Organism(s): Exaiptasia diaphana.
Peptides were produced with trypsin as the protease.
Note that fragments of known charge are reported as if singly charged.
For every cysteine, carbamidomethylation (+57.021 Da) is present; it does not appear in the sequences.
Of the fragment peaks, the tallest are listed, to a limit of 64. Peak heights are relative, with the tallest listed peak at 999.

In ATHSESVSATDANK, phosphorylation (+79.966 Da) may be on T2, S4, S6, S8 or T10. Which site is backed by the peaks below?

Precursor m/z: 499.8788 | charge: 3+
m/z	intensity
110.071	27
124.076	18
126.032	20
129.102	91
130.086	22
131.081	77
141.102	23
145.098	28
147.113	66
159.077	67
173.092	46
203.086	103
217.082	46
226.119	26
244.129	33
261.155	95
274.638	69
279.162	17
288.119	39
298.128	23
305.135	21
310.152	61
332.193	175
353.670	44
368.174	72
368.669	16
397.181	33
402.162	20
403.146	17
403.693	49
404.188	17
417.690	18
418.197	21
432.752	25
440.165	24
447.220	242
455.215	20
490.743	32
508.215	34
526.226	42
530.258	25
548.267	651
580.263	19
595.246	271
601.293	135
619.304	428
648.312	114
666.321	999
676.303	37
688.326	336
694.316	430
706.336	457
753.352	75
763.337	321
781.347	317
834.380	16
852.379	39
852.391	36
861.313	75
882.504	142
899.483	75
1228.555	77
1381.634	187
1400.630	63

Checked against b4 at 397.181 and b5 at 526.226: S6 fits, no fit for S4. What is seen for y7^2+ at 353.670 and y7 at 706.336 fits S6 and does not fit S8. Looking at b2 at 173.092, b4 at 397.181 and b5 at 526.226, the match is with S6, not with T2. Modified at S6: ATHSES[Phospho]VSATDANK.

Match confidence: 0.99
Annotated peaks: y1 +K = 147.113 | y2 +N = 261.155 | y2^2+ = 131.081 | y3 +A = 332.193 | y4 +D = 447.220 | y5 +T = 548.267 | y5^2+ = 274.638 | y6 +A = 619.304 | y7 +S = 706.336 | y7^2+ = 353.670 | b2 +AT = 173.092 | b3 +H = 310.152 | b4 +S = 397.181 | b5 +E = 526.226 | b8^2+ +S[Phospho]VS = 440.165 | y1-H2O = 129.102 | y1-NH3 = 130.086 | y2-NH3 = 244.129 | y5-H2O = 530.258 | y6-H2O = 601.293 | y7-H2O = 688.326 | b5-H2O = 508.215 | b6-H3PO4 = 595.246 | b6-H3PO4^2+ = 298.128 | b7-H3PO4 = 694.316 | b8-H3PO4 = 781.347 | b8-H2O = 861.313 | b9-H3PO4 = 852.379 | a2 = 145.098 | int(SA) = 159.077 | int(SE) = 217.082 | int(ATD) = 288.119 | int(TDAN) = 402.162 | immonium H = 110.071